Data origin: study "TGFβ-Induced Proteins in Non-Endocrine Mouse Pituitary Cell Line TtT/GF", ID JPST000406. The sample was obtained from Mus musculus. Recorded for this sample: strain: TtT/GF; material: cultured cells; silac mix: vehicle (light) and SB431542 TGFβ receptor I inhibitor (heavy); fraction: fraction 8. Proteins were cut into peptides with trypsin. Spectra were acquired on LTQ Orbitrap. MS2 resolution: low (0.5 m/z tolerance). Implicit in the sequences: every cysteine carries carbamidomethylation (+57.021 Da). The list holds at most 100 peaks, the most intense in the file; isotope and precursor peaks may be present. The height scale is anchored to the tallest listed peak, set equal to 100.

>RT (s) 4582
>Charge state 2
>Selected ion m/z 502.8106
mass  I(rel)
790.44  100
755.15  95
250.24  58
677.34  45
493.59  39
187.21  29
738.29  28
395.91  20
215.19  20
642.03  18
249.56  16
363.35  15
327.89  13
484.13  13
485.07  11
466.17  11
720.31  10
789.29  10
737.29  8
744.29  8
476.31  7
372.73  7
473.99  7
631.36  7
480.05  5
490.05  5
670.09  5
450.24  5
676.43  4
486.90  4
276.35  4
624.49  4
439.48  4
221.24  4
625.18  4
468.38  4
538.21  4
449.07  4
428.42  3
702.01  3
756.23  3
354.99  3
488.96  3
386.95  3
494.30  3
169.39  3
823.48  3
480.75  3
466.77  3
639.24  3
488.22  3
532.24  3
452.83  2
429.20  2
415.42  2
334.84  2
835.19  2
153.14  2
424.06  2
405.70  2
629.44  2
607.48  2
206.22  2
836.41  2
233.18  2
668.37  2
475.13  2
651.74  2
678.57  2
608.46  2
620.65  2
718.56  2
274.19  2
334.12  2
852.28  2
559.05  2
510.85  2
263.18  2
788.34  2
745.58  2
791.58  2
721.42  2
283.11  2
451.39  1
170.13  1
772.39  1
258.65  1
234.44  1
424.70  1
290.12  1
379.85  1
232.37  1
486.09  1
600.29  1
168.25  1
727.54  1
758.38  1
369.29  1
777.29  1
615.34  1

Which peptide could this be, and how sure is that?
DVLSNLIPK(+6)
Estimated probability: 99%

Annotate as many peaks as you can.
y1 at 153.14, a2 at 187.21, b2 at 215.19, y2-NH3 at 233.18, y2 at 250.24, b3 at 327.89, y3 at 363.35, y7++ at 395.91, y4 at 476.31, prec-H2O++ at 493.59, b6-NH3 at 625.18, y6 at 677.34, b7-H2O at 737.29, b7-NH3 at 738.29, b7 at 755.15, b7 13C at 756.23, y7 at 790.44, y7 13C at 791.58

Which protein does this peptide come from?
Citrate synthase, mitochondrial (Cs, Q9CZU6), residues 35 to 43.

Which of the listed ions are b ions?
b2, b3 and b7.

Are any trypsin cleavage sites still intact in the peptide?
No, none.